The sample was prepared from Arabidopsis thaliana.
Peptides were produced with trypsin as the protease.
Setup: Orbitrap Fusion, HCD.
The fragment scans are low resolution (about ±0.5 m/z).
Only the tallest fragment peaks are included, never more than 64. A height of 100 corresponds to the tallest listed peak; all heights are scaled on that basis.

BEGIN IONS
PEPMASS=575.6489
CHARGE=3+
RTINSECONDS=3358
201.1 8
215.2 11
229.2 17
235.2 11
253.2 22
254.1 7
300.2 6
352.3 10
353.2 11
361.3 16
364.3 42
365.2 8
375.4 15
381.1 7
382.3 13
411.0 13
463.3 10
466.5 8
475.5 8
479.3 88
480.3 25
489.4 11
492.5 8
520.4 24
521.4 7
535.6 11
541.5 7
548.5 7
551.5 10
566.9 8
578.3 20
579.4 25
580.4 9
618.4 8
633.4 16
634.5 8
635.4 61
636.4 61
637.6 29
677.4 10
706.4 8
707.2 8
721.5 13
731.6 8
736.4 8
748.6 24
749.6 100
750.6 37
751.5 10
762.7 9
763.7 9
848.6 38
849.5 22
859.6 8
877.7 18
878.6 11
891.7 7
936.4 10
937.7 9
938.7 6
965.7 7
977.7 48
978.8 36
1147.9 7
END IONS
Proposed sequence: TIHGGIGLVELGVPEHP
Conf.: secure, 99%
Alternative assignments: -
Elemental formula: C78H125N21O23 | Monoisotopic mass: 1723.9257 Da | Mass error: -0.5 ppm | Matched intensity: 63% | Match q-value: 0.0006 | Precursor neutral mass: 1723.925 Da | Order taken from the database: T1-I2, G7-L8, H16-P17
Fragment ions:
253.2,y2
382.3,y3
479.3,y4
578.3,y5
635.4,y6
748.6,y7
877.7,y8
215.2,b2
352.3,b3
466.5,b5
579.4,b6
749.6,b8
375.4,b8++
848.6,b9
977.7,b10
1147.9,b12
235.2,y2-H2O
364.3,y3-H2O
859.6,y8-H2O
618.4,b7-H2O or y6-NH3
365.2,y3-H2O isotope
480.3,y4 isotope
580.4,b6 isotope
750.6,b8 isotope
849.5,b9 isotope
878.6,y8 isotope
978.8,b10 isotope